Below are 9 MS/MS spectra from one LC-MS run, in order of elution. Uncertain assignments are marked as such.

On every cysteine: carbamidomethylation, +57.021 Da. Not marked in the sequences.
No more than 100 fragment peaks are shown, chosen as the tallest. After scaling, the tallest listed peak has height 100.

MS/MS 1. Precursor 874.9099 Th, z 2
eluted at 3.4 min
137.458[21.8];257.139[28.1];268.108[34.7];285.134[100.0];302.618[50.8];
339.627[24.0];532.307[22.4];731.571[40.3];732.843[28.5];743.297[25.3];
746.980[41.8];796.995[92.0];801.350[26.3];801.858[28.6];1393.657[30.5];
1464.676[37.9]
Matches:
1. FHAEEEGSSKDAEGKK (good, 90%)
Mods: none
Calculated mass: 1747.8013 Da
Precursor neutral mass: 1747.805 Da
Annotated peaks: 257.139 a2, 285.134 b2, 532.307 y5, 732.843 y14^2, 743.297 b6, 801.858 b15^2, 1464.676 y14

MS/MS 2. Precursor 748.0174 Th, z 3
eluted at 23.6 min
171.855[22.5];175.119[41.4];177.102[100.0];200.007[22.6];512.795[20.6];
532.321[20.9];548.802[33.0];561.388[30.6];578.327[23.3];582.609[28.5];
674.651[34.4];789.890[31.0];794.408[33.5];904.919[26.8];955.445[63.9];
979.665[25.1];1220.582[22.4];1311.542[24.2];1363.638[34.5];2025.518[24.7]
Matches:
1. GFQTDDSKSGPQEAFDKTQR (good, 90%)
Mods: none
Calculated mass: 2241.0298 Da
Precursor neutral mass: 2241.030 Da
Annotated peaks: 175.119 y1, 177.102 a2, 532.321 y4, 789.890 y14^2, 794.408 y6, 904.919 y16^2, 955.445 y17^2, 1363.638 y12

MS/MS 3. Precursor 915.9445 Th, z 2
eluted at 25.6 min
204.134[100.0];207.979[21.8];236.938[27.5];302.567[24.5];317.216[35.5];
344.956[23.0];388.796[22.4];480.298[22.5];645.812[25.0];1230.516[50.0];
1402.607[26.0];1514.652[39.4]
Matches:
1. VNSEGEVRDEDGNLIGK (tentative, 60%)
Precursor neutral mass: 1829.874 Da
Annotated peaks: 204.134 y2, 317.216 y3, 1230.516 b11, 1514.652 b14

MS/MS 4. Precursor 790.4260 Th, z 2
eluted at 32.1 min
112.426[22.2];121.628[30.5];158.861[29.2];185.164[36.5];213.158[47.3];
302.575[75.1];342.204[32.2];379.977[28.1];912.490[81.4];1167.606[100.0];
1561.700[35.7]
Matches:
1. VIEAPSAPVSQTPQR (good, 90%)
Mods: none
Calculated mass: 1578.8366 Da
Precursor neutral mass: 1578.837 Da
Annotated peaks: 185.164 a2, 213.158 b2, 342.204 b3, 912.490 y8, 1167.606 y11

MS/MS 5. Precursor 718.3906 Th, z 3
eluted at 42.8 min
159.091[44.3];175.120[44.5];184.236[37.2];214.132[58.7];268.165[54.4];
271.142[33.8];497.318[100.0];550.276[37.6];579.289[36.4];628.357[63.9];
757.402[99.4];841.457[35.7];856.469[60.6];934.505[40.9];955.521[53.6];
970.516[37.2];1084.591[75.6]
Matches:
1. ATIWAGKNQVEVVEMPKPR (firm, 99%)
Mods: none
Calculated mass: 2152.1463 Da
Precursor neutral mass: 2152.150 Da
Annotated peaks: 159.091 immonium W, 175.120 y1, 268.165 b3-H2O, 497.318 y4, 628.357 y5, 757.402 y6, 841.457 y15^2, 856.469 y7, 934.505 y16^2, 955.521 y8, 970.516 b9, 1084.591 y9

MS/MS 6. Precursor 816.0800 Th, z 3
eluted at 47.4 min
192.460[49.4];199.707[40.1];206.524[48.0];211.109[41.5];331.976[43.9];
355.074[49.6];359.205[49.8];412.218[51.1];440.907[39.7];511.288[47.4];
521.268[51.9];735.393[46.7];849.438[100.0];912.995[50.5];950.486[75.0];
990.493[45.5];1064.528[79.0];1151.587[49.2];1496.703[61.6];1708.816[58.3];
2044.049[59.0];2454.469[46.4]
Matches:
1. LNPGEKVPDPSTFNTNTISSTAR (good, 90%)
Mods: none
Calculated mass: 2445.2136 Da
Precursor neutral mass: 2445.218 Da
Annotated peaks: 211.109 b2-NH3, 359.205 y7-H2O^2, 412.218 internal-PGEK, 511.288 internal-PGEKV, 521.268 y5, 735.393 y7, 849.438 y8, 950.486 b9, 1064.528 y10, 1708.816 y16

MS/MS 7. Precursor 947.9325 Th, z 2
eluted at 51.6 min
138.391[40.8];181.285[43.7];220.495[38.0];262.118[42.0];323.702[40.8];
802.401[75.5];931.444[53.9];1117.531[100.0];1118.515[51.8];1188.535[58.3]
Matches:
1. NFEGGTTAWEPVSAGTDR (tentative, 60%)
Precursor neutral mass: 1893.850 Da
Annotated peaks: 262.118 b2, 802.401 y8, 931.444 y9, 1117.531 y10

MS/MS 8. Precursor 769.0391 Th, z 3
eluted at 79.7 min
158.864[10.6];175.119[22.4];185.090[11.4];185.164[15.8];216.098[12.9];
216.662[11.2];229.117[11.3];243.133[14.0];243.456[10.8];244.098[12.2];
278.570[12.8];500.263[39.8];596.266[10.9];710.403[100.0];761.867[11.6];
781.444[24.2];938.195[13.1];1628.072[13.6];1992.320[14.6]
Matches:
1. TNCADNTSLGEFTLAPIPPMR (good, 90%)
Mods: only the fixed ones
Calculated mass: 2304.0879 Da
Precursor neutral mass: 2304.095 Da
Annotated peaks: 175.119 y1, 216.098 b2, 500.263 y4, 710.403 y6, 781.444 y7

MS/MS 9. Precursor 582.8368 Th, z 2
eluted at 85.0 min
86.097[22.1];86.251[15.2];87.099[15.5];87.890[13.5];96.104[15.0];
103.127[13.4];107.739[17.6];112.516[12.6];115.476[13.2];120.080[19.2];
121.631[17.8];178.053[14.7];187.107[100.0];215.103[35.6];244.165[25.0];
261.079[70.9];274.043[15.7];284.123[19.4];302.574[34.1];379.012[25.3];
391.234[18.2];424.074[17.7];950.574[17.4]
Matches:
1. DVSVFILFPK (good, 90%)
Mods: none
Calculated mass: 1163.6590 Da
Precursor neutral mass: 1163.659 Da
Annotated peaks: 86.097 immonium L/I, 120.080 immonium F, 187.107 a2, 215.103 b2, 244.165 y2, 284.123 b3-H2O, 391.234 y3, 950.574 y8

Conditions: The biological material was derived from Aspergillus brasiliensis CBS 101740. Sample conditions: strain: CBS 101740; material: conidia; treatment: pulsed light; dose: 1.24 J/cm2. The sample was digested using trypsin. The measurements were made on Q Exactive HF.